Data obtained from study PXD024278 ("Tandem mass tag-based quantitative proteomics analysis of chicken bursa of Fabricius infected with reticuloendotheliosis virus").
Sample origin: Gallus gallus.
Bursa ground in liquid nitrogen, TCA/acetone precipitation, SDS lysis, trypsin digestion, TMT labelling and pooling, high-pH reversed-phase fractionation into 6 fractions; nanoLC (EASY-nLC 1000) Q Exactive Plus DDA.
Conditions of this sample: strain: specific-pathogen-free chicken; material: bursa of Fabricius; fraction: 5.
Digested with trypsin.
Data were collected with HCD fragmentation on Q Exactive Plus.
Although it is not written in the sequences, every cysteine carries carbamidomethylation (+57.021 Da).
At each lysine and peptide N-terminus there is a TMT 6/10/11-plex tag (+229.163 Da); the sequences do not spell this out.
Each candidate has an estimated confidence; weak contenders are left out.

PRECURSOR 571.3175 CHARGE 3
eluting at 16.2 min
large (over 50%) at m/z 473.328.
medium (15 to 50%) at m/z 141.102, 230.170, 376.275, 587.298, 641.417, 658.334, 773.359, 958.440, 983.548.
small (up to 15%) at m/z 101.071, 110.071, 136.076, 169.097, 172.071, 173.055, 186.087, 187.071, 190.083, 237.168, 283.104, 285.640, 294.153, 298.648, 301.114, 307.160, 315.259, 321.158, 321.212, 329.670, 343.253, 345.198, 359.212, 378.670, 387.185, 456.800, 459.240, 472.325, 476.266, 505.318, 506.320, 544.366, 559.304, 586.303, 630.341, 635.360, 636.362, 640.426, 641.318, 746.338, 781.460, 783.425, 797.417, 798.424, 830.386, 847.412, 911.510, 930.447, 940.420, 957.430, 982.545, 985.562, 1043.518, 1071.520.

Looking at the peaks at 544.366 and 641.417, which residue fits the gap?
The gap comes to 97.051. The residue that fits is proline (P), residue mass 97.053.

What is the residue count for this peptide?
Its length is 12 residues.

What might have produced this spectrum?
DNQADGQLPAPK (prob. 99%)

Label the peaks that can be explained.
imm(Q) 101.071
PA-CO internal 141.102
PA internal 169.097
DG internal 173.055
GQ internal 186.087
AD internal 187.071
whole tag 230.170
y2^2+ 237.168
DGQ internal 301.114
y4^2+ 321.212
b1 345.198
y1 376.275
b2 459.240
y2 473.328
y3 544.366
a3 559.304
b3 587.298
a4 630.341
y4 641.417
b4 658.334
b5 773.359
b6 830.386
a7 930.447
b7 958.440
b8 1071.520

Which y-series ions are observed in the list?
y1, y2, y3 and y4.